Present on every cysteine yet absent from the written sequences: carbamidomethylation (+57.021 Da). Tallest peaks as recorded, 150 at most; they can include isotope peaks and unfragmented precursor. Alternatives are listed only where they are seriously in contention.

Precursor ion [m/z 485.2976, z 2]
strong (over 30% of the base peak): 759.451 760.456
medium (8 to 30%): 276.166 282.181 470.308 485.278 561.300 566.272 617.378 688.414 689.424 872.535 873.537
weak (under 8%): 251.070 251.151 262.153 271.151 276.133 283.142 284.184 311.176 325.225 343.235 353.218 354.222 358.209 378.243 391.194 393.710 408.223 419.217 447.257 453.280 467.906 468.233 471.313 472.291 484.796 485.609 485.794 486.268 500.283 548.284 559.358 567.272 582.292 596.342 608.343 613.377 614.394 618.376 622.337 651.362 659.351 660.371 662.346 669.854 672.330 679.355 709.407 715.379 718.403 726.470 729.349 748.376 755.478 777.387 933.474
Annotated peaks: 282.181 = b3 | 325.225 = a4 | 353.218 = b4 | 354.222 = b4+i | 453.280 = y4-NH3 | 470.308 = y4 | 471.313 = y4+i | 472.291 = a5 | 500.283 = b5 | 617.378 = y5 | 618.376 = y5+i | 688.414 = y6 | 759.451 = y7 | 760.456 = y7+i | 872.535 = y8 | 873.537 = y8+i
Proposed peptide: PLAAFPVVR
Estimated confidence: 0.99
Competing matches: n/a
Theoretical neutral mass: 968.5807 Da
Precursor mass error: -0.1 ppm
Share of listed intensity explained: 61%
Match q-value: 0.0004
Neutral mass: 968.581 Da

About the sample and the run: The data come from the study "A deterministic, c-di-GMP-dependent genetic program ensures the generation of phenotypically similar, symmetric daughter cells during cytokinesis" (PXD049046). This one is from Myxococcus xanthus. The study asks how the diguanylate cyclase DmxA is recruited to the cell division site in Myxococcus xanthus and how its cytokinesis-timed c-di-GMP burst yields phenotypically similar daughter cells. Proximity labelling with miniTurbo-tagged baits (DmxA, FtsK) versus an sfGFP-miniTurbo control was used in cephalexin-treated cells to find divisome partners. The sample: material: cells; treatment: biotin 100 µM and cephalexin 35 µg/ml; time: 4 h; medium: 1% CTT liquid medium; extract: streptavidin enrichment of biotinylated proteins, on-bead tryptic digest. Proteolytic enzyme: trypsin. Instrument: Orbitrap Exploris 480 (fragmentation by HCD).